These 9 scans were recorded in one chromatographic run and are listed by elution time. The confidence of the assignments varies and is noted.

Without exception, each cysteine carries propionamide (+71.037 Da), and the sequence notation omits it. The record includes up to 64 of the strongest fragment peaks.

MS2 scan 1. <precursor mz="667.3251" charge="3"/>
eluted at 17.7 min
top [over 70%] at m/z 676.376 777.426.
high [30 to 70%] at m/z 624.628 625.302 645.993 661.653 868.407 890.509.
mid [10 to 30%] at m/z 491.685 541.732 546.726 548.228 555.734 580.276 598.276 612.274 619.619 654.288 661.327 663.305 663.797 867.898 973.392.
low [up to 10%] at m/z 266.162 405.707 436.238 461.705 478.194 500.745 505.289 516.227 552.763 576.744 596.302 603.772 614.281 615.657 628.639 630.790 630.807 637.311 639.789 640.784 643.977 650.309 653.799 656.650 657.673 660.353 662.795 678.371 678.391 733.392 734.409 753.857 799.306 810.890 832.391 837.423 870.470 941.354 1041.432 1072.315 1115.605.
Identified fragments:
676.376: y6
777.426: y7
890.509: y8
753.857: y13^2+
810.890: y14^2+
867.898: y15^2+
624.628: y16^3+
266.162: b2
973.392: b8
555.734: b9^2+
612.274: b10^2+
662.795: b11^2+
505.289: y9-H2O^2+
478.194: b8-H2O^2+
546.726: b9-H2O^2+
603.772: b10-NH3^2+
653.799: b11-H2O^2+
654.288: b11-NH3^2+
645.993: precursor-CH4SO^3+
661.327: precursor-H2O^3+
661.653: precursor-NH3^3+
868.407: y15^2+ 13C
Proposed peptide: KHNNCM(ox)ASHLTPAVYAR - 0.90
Monoisotopic mass: 1998.9516 Da; Precursor mass error: +0.9 ppm; Protein match: Creatine kinase U-type, mitochondrial (CKMT1A, P12532)

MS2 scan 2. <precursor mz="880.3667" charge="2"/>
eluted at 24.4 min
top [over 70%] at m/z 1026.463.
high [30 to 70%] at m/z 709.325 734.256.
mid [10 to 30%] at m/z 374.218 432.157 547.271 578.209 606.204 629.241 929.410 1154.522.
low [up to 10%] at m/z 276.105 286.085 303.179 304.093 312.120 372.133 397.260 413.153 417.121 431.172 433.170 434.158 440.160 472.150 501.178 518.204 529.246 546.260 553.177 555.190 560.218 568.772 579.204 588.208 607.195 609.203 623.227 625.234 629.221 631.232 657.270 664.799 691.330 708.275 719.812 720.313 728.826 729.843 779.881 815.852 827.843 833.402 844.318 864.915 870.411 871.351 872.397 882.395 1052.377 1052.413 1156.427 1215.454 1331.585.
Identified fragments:
303.179: y2
374.218: y3
546.260: y5
709.325: y6
872.397: y7
929.410: y8
1026.463: y9
1154.522: y10
664.799: y11^2+
728.826: y12^2+
304.093: b2
432.157: b3
606.204: b4
734.256: b5
529.246: y5-NH3
719.812: y12-H2O^2+
720.313: y12-NH3^2+
286.085: b2-H2O
276.105: a2
578.209: a4
871.351: precursor-H2O^2+
431.172: int(QCQ)
560.218: int(EQCQ)
Proposed peptide: CEQCQPGYYGDAQR - 0.99
Monoisotopic mass: 1758.7090 Da; Precursor mass error: +5.6 ppm; Protein match: Basement membrane-specific heparan sulfate proteoglycan core protein (HSPG2, P98160)

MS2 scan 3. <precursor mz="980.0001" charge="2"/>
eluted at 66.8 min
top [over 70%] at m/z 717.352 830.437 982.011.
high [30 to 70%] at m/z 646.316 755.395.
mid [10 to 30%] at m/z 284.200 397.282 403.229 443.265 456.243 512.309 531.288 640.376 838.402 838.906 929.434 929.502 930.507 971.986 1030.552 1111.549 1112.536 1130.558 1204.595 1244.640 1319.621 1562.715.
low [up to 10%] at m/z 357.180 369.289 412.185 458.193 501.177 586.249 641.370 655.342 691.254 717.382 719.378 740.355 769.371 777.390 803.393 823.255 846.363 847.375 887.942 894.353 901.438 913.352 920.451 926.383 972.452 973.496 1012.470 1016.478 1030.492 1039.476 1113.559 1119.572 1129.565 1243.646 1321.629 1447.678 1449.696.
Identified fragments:
403.229: y3
531.288: y4
646.316: y5
717.352: y6
830.437: y7
929.502: y8
1030.552: y9
1204.595: y10
1319.621: y11
1447.678: y12
1562.715: y13
838.402: y14^2+
887.942: y15^2+
284.200: b3
397.282: b4
512.309: b5
640.376: b6
755.395: b7
929.434: b8
1030.492: b9
1129.565: b10
1012.470: b9-H2O
1111.549: b10-H2O
1112.536: b10-NH3
369.289: a4
357.180: int(LDQ)
456.243: int(VLDQ)
838.906: y14^2+ 13C
930.507: y8 13C
Proposed peptide: ALVLDQDCTVLADQEVR - 0.99
Monoisotopic mass: 1957.9779 Da; Precursor mass error: +4.0 ppm; Protein match: Regulator of G-protein signaling 14 (RGS14, O43566)

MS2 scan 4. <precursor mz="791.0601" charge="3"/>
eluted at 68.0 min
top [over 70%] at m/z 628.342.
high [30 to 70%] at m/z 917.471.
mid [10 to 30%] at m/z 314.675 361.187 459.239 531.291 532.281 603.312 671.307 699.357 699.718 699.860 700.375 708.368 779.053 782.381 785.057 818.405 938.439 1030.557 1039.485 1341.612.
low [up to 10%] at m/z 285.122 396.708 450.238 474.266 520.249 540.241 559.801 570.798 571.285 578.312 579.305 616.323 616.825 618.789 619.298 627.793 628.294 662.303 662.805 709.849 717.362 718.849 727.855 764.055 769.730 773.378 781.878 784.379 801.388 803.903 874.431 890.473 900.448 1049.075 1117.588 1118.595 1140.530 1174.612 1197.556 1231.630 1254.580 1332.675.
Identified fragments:
1030.557: y9
1117.588: y10
1174.612: y11
1197.556: b9
1254.580: b10
627.793: b10^2+
1341.612: b11
671.307: b11^2+
618.789: b10-H2O^2+
662.303: b11-H2O^2+
662.805: b11-NH3^2+
785.057: precursor-H2O^3+
628.294: b10^2+ 13C
1118.595: y10 13C
Proposed peptide: RAFYREACEGSHGPIPQEPR - 0.60

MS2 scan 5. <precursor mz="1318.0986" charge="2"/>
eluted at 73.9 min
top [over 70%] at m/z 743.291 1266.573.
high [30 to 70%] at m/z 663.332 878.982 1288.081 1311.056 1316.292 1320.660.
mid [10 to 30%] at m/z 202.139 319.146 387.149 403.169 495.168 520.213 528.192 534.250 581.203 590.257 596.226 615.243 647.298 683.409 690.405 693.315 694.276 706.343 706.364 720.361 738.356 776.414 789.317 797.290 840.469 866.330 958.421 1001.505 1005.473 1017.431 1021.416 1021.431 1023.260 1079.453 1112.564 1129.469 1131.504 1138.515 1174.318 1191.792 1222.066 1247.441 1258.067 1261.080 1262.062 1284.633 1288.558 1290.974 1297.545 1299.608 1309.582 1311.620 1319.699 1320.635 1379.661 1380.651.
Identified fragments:
738.356: y6
1266.573: y11
1379.661: y12
403.169: b3
797.290: b6
866.330: b7-H2O
1309.582: precursor-NH3^2+
Proposed peptide: DLCGCYSVSSVLPGCAEPWNHGK - 0.60

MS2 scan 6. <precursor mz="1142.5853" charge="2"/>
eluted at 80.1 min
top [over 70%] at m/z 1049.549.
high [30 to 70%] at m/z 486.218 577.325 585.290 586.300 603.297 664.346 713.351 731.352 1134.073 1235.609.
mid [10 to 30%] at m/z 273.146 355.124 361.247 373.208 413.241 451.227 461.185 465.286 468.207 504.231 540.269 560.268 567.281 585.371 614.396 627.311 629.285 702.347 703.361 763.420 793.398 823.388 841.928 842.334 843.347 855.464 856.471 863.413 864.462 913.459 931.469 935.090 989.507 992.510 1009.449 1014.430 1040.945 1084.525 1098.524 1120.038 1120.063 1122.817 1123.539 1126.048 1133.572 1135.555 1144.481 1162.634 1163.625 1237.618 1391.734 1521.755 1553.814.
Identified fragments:
361.247: y3
577.325: y5
664.346: y6
763.420: y7
864.462: y8
992.510: y9
1049.549: y10
1162.634: y11
1553.814: y14
504.231: b5
603.297: b6
731.352: b7
1009.449: b9
1235.609: b11
1521.755: b14
486.218: b5-H2O
585.290: b6-H2O
713.351: b7-H2O
703.361: a7
1133.572: precursor-H2O^2+
1134.073: precursor-NH3^2+
Proposed peptide: ESSSLVQYDLIGQTVSSETIK - 0.99
Monoisotopic mass: 2283.1482 Da; Precursor mass error: +3.4 ppm; Protein match: Gamma-aminobutyric acid receptor subunit alpha-4 (GABRA4, P48169)

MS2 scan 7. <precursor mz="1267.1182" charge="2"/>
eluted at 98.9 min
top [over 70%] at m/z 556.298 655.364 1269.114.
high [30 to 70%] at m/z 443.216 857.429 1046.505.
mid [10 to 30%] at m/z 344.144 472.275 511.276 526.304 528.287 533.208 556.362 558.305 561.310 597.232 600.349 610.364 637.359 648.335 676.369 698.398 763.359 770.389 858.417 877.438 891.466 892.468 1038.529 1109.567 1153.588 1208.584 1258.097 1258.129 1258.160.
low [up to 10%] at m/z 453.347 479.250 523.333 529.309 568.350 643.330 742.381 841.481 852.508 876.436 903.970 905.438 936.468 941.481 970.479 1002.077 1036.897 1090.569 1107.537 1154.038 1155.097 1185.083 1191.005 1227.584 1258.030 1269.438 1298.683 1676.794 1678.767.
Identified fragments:
561.310: y4
648.335: y5
763.359: y6
876.436: y7
1676.794: y15
344.144: b3
443.216: b4
556.298: b5
655.364: b6
770.389: b7
857.429: b8
1227.584: b12
637.359: b6-H2O
936.468: b9-H2O
1258.097: precursor-H2O^2+
877.438: y7 13C
Proposed peptide: DDLVLVDSPGTDVTTELDSWIDK - 0.99
Monoisotopic mass: 2532.2119 Da; Precursor mass error: +3.9 ppm; Protein match: Mitofusin-1 (MFN1, Q8IWA4)
Probable co-eluting peptide: NLSPVVSNELLEQAFSQFGPVEK, 2+, precursor 1266.66. Ions: y4 472.275, y6 676.369, y9 1038.529, y10 1109.567

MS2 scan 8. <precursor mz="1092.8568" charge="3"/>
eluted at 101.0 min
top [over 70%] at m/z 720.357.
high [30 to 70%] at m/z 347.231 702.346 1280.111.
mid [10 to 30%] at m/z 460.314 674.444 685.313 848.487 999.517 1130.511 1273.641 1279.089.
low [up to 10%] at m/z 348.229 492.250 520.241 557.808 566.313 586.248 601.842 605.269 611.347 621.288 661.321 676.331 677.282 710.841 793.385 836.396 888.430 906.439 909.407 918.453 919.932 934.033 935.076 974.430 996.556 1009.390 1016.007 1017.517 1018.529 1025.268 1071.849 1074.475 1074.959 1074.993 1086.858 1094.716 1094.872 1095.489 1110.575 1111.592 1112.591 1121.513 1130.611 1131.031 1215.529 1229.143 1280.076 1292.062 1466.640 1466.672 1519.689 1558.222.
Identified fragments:
347.231: y3
460.314: y4
674.444: y6
848.487: y7
1110.575: y9
1273.641: y10
710.841: y11^2+
909.407: y14^2+
1130.511: y18^2+
1279.089: y21^2+
520.241: b4
621.288: b5
720.357: b6
918.453: b8
1017.517: b9
1130.611: b10
1121.513: y18-H2O^2+
702.346: b6-H2O
999.517: b9-H2O
1112.591: b10-H2O
1086.858: precursor-H2O^3+
Proposed peptide: QIDYTVPTVIAEEM(ox)SYM(ox)YDFCTLISIK - 0.99
Monoisotopic mass: 3275.5328 Da; Precursor mass error: +4.8 ppm; Protein match: Transmembrane protein 106B (TMEM106B, Q9NUM4)

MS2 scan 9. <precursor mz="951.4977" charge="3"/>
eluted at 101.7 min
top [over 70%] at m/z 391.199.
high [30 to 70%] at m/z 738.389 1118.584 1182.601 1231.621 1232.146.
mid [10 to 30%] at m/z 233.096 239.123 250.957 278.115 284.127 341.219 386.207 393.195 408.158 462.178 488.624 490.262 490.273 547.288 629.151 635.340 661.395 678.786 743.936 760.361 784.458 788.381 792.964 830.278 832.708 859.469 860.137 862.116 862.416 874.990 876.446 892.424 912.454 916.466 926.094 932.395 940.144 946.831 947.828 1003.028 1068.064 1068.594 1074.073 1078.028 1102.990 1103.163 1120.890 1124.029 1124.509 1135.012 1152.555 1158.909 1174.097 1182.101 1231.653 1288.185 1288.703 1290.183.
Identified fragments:
792.964: y14^2+
1003.028: y17^2+
1182.101: y20^2+
1231.653: y21^2+
1288.185: y22^2+
278.115: b2
391.199: b3
490.262: b4
1152.555: b19-H2O^2+
1182.601: y20^2+ 13C
1232.146: y21^2+ 13C
Proposed peptide: NYLVQTEEQYVFIHDTLVEAILSK - 0.60

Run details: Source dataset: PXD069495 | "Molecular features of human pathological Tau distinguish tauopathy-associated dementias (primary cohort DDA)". The origin of the sample is Homo sapiens. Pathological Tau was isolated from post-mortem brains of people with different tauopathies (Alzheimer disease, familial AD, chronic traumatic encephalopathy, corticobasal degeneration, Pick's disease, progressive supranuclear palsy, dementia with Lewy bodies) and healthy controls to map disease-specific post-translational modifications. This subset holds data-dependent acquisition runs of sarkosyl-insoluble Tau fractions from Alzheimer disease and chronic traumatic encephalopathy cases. Conditions of this sample: material: cerebral cortex; clinical group: chronic traumatic encephalopathy; extract: sarkosyl-insoluble fraction. Digestion was done with trypsin. These spectra were measured on timsTOF Pro.